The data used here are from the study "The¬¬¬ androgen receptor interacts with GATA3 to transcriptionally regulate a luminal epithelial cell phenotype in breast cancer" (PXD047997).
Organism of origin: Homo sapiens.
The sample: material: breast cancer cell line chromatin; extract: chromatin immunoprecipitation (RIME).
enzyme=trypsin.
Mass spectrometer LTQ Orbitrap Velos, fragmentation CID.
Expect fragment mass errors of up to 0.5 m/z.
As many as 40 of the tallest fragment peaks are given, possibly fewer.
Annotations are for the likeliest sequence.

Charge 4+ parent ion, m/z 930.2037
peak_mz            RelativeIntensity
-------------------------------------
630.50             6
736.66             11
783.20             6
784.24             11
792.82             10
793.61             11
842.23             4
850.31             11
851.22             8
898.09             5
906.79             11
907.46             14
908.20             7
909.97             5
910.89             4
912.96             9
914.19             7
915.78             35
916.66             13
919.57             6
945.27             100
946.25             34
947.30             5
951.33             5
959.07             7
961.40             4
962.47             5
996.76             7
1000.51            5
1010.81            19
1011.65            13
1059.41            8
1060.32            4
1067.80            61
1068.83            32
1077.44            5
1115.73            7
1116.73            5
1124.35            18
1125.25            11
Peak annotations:
y(7) 793.61
y(13) 2+ 783.20
y(16) 2+ 945.27
y(17) 2+ 1010.81
y(18) 2+ 1067.80
y(19) 2+ 1124.35
b(8) 919.57
b(14) 2+ 850.31
b(15) 2+ 915.78
b(15)-H2O 2+ 906.79
y(6) or b(12) 2+ 736.66
Candidate: FNKDQQSAFYEILNMPNLNEEQRN(deam)GFIQ(deam)SLK
Confidence: speculative, 25%
Lower-ranked matches: FNKDQQSAFYEILNMPNLN(deam)EEQRN(deam)GFIQSLK [speculative, 20%]; FNKDQQSAFYEILNMPNLNEEQ(deam)RN(deam)GFIQSLK [speculative, 15%]; FNKDQQSAFYEILNMPN(deam)LNEEQRN(deam)GFIQSLK [speculative, 5%]; anything else [speculative, 35%]